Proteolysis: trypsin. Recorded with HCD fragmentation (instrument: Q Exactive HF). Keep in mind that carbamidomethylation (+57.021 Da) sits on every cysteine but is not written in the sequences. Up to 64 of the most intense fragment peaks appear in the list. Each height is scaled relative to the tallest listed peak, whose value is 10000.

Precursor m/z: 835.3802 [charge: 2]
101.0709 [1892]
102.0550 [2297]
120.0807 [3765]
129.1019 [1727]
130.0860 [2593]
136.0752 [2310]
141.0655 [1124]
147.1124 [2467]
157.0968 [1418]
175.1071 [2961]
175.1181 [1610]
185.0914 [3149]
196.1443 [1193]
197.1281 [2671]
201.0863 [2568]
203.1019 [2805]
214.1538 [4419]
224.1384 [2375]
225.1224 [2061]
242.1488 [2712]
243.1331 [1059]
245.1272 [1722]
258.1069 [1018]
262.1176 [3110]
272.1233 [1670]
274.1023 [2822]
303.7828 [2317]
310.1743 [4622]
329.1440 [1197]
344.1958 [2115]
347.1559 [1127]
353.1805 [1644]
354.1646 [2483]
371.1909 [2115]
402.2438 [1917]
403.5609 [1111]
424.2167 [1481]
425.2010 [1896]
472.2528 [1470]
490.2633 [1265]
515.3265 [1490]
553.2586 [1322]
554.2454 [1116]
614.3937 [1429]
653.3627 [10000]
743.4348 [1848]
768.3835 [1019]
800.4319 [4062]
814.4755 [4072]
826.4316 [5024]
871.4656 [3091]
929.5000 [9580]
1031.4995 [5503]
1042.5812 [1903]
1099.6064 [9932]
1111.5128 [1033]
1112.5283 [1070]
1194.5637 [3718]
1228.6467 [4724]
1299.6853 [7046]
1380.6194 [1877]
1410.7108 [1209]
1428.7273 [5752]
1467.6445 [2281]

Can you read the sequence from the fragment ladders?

The uncharged mass of the precursor at m/z 835.3802 (2+) is 1668.746 Da.

y series from the C-terminal end, starting value H2O + H+ (19.018):
y1 147.1124: +128.0946 = K
y2 310.1743: +163.0619 = Y
y(n) 653.3627: +343.1884 = an unassigned stretch
y(n) 800.4319: +147.0692 = F
y(n) 871.4656: +71.0337 = A
y(n) 1031.4995: +160.0339 = C(+57.02)
y(n) 1194.5637: +163.0642 = Y
y(n) 1380.6194: +186.0557 = a gap consistent with A + D, or E + G
y(n) 1467.6445: +87.0251 = S
MH+ exceeds the last y ion by 202.11, corresponding to maybe T + T

b series, reading in from the N-terminus, initial value a proton (1.007):
b2 203.1019: +202.0946 = a gap consistent with A + M, or T + T
b4 347.1559: +144.0540 = a gap consistent with G + S

Given the precursor mass, the b ion at 347.1559 and the y ion at 1380.6194 break bonds that are 57.01 apart: G
Given the precursor mass, the b ion at 347.1559 and the y ion at 1194.5637 break bonds that are 129.04 apart: E

Together the steps give <gap 202.0946>SGEYCAF<gap 343.1884>YK, with each open stretch written as its mass.

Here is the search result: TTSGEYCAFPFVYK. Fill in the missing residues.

- TT: calculated 202.095, observed 202.0946
- PFV: calculated 343.190, observed 343.1884
The whole peptide comes to 1668.749 Da, against 1668.746 measured.

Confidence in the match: secure, 99%
Peak identities: y5+ = 653.3627; y8+ = 1031.4995; y2+ = 310.1743; y6+ = 800.4319; F immonium = 120.0807; y9+ = 1194.5637; b2-H2O+ = 185.0914; y7+ = 871.4656; a2+ = 175.1071; int SGE = 274.1023; b2+ = 203.1019; y1-NH3+ = 130.0860; y1+ = 147.1124; Y immonium = 136.0752; E immonium = 102.0550; y12+ = 1467.6445; int PFV = 344.1958; y11+ = 1380.6194; y1-H2O+ = 129.1019; b3-H2O+ = 272.1233; b4-H2O+ = 329.1440; b4+ = 347.1559
Probable co-eluting peptide: QLEAEGIDAEVINLR, charge 2, m/z 835.44; its peaks: y1+ = 175.1181; b2+ = 242.1488; b3+ = 371.1909; y3+ = 402.2438; y4+ = 515.3265; y5+ = 614.3937; y6+ = 743.4348; y7+ = 814.4755; y8+ = 929.5000; y9+ = 1042.5812; y10+ = 1099.6064; y11+ = 1228.6467; y12+ = 1299.6853; y13+ = 1428.7273